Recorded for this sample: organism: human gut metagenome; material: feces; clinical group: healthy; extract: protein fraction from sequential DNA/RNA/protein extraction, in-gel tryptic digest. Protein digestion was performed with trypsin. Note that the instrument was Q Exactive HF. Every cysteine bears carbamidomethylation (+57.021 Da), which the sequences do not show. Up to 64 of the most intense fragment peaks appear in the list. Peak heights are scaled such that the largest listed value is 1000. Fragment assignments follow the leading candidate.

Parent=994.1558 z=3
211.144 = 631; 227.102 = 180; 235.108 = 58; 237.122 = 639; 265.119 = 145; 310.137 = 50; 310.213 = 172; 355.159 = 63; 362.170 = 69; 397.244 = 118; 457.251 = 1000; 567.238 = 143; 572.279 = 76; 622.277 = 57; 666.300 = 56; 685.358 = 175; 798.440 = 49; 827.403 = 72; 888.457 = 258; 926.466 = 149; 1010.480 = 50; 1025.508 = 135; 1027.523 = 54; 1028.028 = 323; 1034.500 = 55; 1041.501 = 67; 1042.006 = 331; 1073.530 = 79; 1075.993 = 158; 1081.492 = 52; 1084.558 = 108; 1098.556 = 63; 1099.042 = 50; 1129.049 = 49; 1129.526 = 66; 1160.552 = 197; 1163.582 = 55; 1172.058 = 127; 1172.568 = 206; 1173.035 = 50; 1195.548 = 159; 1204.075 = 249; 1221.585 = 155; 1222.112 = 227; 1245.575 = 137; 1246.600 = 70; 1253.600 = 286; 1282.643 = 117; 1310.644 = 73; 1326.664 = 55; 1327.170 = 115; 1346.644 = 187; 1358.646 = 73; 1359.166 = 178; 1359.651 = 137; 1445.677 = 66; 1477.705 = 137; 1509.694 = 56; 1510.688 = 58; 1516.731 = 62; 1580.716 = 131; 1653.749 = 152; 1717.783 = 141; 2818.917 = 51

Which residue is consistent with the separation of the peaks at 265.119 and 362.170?
Spacing 97.051 -> proline (P), residue mass 97.053.

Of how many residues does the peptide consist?
27 residues long.

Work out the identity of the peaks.
457.25 is y4; 572.28 is y5 +D; 685.36 is y6 +L; 798.44 is y7 +I; 1073.53 is y9 +QM[Oxidation]; 1245.58 is y11 +GD; 1346.64 is y12 +T; 1509.69 is y13 +Y; 1580.72 is y14 +A; 1717.78 is y15 +H; 1160.55 is y21++; 1204.08 is y22++ +S; 1253.60 is y23++ +V; 265.12 is b2 +TY; 362.17 is b3 +P; 1516.73 is y14-CH4SO; 1195.55 is y22-NH3++; 237.12 is a2; 310.21 is PIV internal; 397.24 is PIVS internal; 1510.69 is y13 isotope

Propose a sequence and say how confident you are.
TYPIVSGIMTTVHAYTGDQM[Oxidation]ILDGPQR (confidence 99%)

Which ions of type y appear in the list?
y4, y5, y6, y7, y9, y11, y12, y13, y14, y15, y21, y22 and y23.

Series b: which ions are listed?
b2 and b3.

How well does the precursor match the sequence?
Using the theoretical m/z of 994.1563, one obtains an error of -0.5 ppm.